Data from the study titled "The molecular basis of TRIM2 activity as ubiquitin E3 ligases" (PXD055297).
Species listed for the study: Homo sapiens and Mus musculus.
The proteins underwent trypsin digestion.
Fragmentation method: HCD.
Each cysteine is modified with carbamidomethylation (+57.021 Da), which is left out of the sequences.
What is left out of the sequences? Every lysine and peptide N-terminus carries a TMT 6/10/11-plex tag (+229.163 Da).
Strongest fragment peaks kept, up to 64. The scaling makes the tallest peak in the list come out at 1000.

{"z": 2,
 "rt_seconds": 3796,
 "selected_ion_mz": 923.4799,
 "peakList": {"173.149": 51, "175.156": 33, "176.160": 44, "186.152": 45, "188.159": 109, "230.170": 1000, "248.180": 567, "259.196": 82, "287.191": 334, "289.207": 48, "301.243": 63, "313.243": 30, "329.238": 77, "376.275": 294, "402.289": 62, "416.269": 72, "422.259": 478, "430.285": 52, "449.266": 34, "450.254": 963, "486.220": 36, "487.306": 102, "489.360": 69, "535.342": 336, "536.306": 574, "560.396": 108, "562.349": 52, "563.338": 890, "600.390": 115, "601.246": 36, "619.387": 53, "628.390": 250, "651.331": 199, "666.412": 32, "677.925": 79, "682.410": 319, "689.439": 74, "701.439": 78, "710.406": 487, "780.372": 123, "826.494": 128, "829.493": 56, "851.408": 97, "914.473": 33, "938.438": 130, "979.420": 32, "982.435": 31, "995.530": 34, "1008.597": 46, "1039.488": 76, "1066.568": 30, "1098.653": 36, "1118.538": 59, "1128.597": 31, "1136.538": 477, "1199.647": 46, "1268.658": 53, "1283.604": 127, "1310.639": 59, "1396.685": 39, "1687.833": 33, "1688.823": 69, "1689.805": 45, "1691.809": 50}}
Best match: GYLFPTSAEDCK
Chance of being right: 0.99
Molecular formula: C77[13C]8H130N16[15N]2O25S | Precursor mass error: +3.7 ppm | Explained intensity: 71% | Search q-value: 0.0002 | From protein: 7-dehydrocholesterol reductase (Dhcr7, O88455) | Order taken from the database: none
Annotated peaks: whole tag at 230.170, a(1) at 259.196, b(1) at 287.191, y(1) at 376.275, a(2) at 422.259, b(2) at 450.254, internal PTSAE at 486.220, a(3) at 535.342, y(2) at 536.306, b(3) at 563.338, internal PTSAED at 601.246, y(3) at 651.331, a(4) at 682.410, b(4) at 710.406, y(4) at 780.372, y(5) at 851.408, prec-H2O²⁺ at 914.473, y(6) at 938.438, b(7) at 995.530, y(7) at 1039.488, b(8) at 1066.568, y(8)-H2O at 1118.538, y(8) at 1136.538, y(9) at 1283.604, b(10) at 1310.639, y(10) at 1396.685